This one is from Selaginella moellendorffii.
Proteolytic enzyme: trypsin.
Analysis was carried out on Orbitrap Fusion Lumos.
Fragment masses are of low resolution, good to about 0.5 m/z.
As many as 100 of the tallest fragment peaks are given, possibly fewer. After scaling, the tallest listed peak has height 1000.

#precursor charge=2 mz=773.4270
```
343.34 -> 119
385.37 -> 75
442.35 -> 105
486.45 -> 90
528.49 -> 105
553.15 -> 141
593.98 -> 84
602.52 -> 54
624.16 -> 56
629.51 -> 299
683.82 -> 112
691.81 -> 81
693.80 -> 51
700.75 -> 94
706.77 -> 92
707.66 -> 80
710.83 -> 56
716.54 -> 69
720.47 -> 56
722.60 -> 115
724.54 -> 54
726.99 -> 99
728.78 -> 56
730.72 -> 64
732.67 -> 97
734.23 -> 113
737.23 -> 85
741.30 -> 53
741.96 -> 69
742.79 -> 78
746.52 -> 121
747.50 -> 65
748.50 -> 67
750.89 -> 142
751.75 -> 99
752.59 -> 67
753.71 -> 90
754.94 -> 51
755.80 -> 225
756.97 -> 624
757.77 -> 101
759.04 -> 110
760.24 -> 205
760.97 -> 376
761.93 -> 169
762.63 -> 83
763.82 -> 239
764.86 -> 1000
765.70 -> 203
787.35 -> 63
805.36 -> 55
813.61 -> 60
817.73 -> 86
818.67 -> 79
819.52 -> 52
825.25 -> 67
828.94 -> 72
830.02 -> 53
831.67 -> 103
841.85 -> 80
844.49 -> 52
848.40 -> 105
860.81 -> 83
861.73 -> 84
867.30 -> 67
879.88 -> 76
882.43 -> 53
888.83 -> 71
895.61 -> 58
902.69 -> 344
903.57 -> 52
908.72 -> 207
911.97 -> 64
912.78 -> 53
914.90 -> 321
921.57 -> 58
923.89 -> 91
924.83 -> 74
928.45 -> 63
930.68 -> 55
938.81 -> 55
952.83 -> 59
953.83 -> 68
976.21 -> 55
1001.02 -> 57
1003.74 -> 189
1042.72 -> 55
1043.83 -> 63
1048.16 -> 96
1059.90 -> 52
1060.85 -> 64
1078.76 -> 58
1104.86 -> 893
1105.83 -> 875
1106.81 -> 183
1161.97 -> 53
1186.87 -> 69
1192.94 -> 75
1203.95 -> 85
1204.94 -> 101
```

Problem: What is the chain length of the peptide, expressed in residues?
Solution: Residues: 13.

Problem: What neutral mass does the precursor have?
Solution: The m/z less the proton mass (1.00728), all multiplied by 2, is 1544.839 Da.

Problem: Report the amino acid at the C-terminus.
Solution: It is arginine (R).

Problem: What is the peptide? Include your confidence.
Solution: QDVVPFNFLTPLR
Estimated probability: 0.85

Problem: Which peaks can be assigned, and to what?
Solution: 764.86 = precursor-H2O 2+ | 1104.86 = y9 | 553.15 = y9 2+ | 746.52 = y6 | 343.34 = b3 | 442.35 = b4 | 486.45 = y4 | 1203.95 = y10 | 860.81 = y7 | 385.37 = y3 | 1186.87 = y10-NH3 | 747.50 = y6 13C | 1060.85 = b9 | 930.68 = b8-NH3 | 1042.72 = b9-H2O

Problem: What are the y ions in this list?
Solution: y3, y4, y6, y7, y9 and y10.

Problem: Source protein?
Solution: 2-hydroxyacyl-CoA lyase (SELMODRAFT_179619, D8SH08), residues 360 to 372; it is shared, with other genes numbering 1.

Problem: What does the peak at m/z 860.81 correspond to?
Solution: That's y7 at m/z 860.81, in other words the last 7 residues (NFLTPLR), charge 1+.